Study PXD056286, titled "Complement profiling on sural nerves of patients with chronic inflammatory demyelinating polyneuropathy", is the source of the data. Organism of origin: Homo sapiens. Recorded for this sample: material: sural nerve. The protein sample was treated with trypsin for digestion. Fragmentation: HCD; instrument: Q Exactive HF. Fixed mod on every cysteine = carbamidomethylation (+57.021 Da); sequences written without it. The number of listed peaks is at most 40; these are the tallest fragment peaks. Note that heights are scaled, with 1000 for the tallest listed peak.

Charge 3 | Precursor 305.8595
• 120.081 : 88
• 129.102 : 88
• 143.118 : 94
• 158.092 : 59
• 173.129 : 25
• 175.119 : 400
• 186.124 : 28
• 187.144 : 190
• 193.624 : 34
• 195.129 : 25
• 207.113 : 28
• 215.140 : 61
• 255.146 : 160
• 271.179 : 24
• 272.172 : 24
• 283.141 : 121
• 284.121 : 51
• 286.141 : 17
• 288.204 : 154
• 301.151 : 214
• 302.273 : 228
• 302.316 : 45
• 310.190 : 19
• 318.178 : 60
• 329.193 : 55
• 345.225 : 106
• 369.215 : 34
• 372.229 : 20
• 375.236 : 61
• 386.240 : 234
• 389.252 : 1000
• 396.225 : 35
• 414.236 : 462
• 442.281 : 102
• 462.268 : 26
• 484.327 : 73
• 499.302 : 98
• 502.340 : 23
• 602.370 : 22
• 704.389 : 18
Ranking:
* KGDIITIR	0.99
Modifications: none; Elemental formula: C40H74N12O12; Share of listed intensity explained: 69%; Bond coverage: 6 of 7; Source protein: Myelin P2 protein (PMP2, P02689); Precursor neutral mass: 914.557 Da; Stretches of unproven order: K1-G2
Annotated peaks:
y1-NH3	158.092
y1	175.119
b2	186.124
int. IT-CO	187.144
y3 2+	195.129
int. IT	215.140
y2-NH3	271.179
b3-H2O	283.141
b3-NH3	284.121
int. GDI	286.141
y2	288.204
b3	301.151
y3-NH3	372.229
a4	386.240
y3	389.252
b4-H2O	396.225
b4	414.236
y4-H2O	484.327
y4	502.340